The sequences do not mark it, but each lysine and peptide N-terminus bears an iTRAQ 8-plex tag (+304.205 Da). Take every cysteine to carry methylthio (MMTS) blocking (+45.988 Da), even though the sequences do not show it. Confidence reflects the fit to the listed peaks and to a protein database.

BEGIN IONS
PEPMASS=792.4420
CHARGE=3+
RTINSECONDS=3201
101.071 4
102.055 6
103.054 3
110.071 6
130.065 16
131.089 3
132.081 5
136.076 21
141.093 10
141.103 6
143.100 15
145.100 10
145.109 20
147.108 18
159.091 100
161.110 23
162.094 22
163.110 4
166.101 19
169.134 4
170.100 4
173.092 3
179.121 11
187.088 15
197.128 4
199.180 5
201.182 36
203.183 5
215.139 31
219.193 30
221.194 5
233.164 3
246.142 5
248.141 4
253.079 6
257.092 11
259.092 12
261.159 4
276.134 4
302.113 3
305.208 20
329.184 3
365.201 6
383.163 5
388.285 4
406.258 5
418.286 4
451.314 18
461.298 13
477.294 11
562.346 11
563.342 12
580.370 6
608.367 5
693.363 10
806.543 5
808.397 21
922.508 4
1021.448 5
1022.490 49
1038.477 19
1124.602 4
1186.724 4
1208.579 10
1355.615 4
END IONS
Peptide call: TATDDVDWFLLFKPV (high)
Modified residues: only the fixed ones
Calculated monoisotopic mass: 2374.3034 Da
Intensity explained: 32%
Backbone bonds with an ion: 8 of 14
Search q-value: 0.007
Measured neutral mass: 2374.304 Da
Termini: one end was not made by the enzyme
Residues the ladder does not order: T3-D4, V6-D7, L10-K13, P14-V15
Peak assignments:
mz,ion
215.139,y2
406.258,b1
477.294,b2
693.363,b4
808.397,b5
1022.490,b7
1208.579,b8
1355.615,b9
197.128,y2-H2O
806.543,internal LLFK
159.091,imm W

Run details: Source organism: Trichinella pseudospiralis. Enzyme used for proteolysis: trypsin. Note that the instrument was Q Exactive.